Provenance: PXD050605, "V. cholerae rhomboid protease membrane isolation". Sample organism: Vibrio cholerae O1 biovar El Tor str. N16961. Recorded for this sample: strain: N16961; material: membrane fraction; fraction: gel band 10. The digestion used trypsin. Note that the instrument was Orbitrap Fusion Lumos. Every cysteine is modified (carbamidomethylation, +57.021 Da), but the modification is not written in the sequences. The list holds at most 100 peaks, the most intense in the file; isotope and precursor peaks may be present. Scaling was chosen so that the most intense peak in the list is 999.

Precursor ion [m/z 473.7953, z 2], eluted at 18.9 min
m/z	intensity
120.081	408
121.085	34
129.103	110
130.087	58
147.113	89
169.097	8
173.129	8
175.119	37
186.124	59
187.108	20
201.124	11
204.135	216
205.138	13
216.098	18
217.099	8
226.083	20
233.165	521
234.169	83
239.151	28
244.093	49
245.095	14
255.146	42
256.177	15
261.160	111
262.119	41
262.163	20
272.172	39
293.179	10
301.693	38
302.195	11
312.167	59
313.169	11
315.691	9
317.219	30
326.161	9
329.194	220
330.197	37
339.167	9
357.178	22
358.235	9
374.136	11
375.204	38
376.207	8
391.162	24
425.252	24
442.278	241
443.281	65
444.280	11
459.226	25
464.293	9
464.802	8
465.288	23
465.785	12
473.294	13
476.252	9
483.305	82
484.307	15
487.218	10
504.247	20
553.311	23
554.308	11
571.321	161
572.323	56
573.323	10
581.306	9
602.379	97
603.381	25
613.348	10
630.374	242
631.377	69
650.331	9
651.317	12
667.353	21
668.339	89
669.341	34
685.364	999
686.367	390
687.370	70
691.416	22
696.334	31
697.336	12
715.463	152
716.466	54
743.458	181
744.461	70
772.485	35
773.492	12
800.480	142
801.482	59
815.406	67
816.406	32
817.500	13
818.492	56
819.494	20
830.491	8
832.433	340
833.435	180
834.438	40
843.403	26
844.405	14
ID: VRLNFLGK
Confidence: 0.99
Elemental formula: C44H75N13O10
Error: +0.1 ppm
Intensity explained: 35%
Taxon: Vibrio cholerae
Residues the ladder does not order: V1-R2, L3-N4
Peak identities: 147.113 is y1, 204.135 is y2, 317.219 is y3, 464.293 is y4, 691.416 is y6, 256.177 is b2, 483.305 is b4, 630.374 is b5, 315.691 is b5++, 743.458 is b6, 800.480 is b7, 129.103 is y1-H2O, 130.087 is y1-NH3, 186.124 is y2-H2O, 187.108 is y2-NH3, 830.491 is y7-NH3, 239.151 is b2-NH3, 613.348 is b5-NH3, 602.379 is a5, 715.463 is a6, 772.485 is a7, 465.288 is precursor-NH3++, 375.204 is LNF internal, 120.081 is imm(F), 121.085 is imm(F) isotope, 205.138 is y2 isotope, 376.207 is LNF internal isotope, 465.785 is precursor-NH3++ isotope, 484.307 is b4 isotope, 603.381 is a5 isotope, 631.377 is b5 isotope, 716.466 is a6 isotope, 744.461 is b6 isotope, 773.492 is a7 isotope, 801.482 is b7 isotope